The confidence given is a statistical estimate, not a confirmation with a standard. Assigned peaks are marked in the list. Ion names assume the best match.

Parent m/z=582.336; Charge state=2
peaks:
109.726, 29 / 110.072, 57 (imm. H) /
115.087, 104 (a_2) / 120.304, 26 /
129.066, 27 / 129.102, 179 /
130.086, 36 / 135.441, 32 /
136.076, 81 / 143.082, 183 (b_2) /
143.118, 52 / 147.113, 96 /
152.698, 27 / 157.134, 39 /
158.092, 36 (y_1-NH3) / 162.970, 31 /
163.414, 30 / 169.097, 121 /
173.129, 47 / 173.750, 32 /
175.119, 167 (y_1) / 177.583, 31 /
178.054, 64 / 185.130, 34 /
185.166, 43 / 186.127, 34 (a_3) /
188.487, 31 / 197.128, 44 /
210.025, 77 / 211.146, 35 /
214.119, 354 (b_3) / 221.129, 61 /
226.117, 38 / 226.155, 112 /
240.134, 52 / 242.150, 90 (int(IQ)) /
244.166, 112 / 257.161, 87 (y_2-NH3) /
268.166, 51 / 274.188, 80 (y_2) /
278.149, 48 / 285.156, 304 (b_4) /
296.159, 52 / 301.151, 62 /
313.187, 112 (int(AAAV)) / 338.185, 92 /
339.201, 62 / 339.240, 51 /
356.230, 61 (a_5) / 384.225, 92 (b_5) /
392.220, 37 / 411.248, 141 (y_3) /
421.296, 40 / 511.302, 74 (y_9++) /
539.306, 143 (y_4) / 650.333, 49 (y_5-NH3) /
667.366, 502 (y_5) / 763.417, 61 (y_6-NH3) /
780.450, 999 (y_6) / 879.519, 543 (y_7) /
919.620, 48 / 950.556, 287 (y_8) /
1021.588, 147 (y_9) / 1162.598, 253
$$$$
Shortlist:
  AAAAVIQQHVR, very high
Elemental formula: C50H86N18O14
Calculated mass: 1162.6571 Da
Cleavages seen: 9 of 10
From protein: Abnormal spindle-like microcephaly-associated protein homolog (Aspm, Q8CJ27)
Protein's organism: Mus musculus
Observed mass: 1162.657 Da
Residues whose order the peaks leave open: none

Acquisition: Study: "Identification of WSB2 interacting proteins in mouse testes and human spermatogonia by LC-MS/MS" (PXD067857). The study covers Homo sapiens and Mus musculus. Digestion enzyme: trypsin. Spectra from Orbitrap Fusion Lumos. These are deconvoluted peaks, so an ion of higher charge, the precursor included, can appear at its 1+ m/z.